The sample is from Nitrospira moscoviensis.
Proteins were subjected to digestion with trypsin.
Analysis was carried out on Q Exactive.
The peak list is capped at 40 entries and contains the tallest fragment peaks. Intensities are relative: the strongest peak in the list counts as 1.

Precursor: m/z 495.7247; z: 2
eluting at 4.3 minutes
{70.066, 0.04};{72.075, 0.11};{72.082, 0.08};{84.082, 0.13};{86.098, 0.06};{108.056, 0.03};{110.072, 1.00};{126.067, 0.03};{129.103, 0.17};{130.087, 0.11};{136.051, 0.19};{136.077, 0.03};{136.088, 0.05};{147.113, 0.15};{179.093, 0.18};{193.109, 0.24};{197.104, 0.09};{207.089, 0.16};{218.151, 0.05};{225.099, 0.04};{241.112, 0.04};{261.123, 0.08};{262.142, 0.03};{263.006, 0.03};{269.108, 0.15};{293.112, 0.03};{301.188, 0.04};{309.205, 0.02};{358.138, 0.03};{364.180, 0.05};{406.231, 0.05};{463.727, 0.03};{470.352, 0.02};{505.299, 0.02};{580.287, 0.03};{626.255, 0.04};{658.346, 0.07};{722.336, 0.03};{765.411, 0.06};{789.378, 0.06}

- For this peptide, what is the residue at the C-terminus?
  Lysine (K).

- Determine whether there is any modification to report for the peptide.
  Yes. Mods: oxidation on M6.

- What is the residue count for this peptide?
  8 amino acid residues.

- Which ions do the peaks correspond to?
  110.072 = immonium H | 129.103 = y1-H2O | 269.108 = b2 | 147.113 = y1 | 84.082 = immonium K-NH3 | 130.087 = y1-NH3 | 658.346 = y6-CH4SO | 86.098 = immonium L/I | 789.378 = y7-CH4SO | 218.151 = y2 | 364.180 = b3-H2O | 301.188 = y3-CH4SO | 241.112 = a2 | 626.255 = b5 | 722.336 = y6 | 463.727 = prec-CH4SO++

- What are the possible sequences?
  HMLEDM[Oxidation]AK
Confidence: firm, 99%

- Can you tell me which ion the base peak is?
  You are looking at immonium H at m/z 110.072, which corresponds to the immonium ion of histidine.

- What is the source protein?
  Bacterioferritin (bfrB, A0A0K2G8K8), residues 118 to 125.

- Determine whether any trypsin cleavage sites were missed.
  None.

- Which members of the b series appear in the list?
  b2 and b5.